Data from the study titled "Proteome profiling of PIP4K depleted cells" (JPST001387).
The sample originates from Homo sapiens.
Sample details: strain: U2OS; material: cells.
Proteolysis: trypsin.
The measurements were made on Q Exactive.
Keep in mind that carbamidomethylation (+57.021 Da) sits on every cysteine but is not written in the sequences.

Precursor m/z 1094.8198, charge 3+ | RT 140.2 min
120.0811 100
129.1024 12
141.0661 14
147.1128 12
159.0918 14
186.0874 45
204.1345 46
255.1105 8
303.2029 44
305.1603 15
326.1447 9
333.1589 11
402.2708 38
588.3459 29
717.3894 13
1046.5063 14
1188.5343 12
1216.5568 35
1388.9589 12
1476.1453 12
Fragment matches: 147.1128 [y1 +K]; 204.1345 [y2 +G]; 303.2029 [y3 +V]; 402.2708 [y4 +V]; 588.3459 [y5 +W]; 717.3894 [y6 +E]; 1046.5063 [y9 +DDV]; 1216.5568 [y24(2+)]; 186.0874 [b3 +GGA]; 333.1589 [b4 +F]; 129.1024 [y1-H2O]; 305.1603 [a4]; 120.0811 [imm(F)]; 159.0918 [imm(W)]
Match: GGAFDGTMNGPFGHGYGEGAGEGIDDVEWVVGK - 0.90
Modifications: none | Formula: C144H204N38O49S | Calculated mass: 3281.4360 Da | Explained intensity: 86% | Bonds covered: 10 of 32 | Source protein: EH domain-containing protein 1 (EHD1, Q9H4M9) | Organism: Homo sapiens | Neutral mass: 3281.438 Da | Order not fixed by the main ion series: G1-A3, D5-N9, G10-I24, D25-V27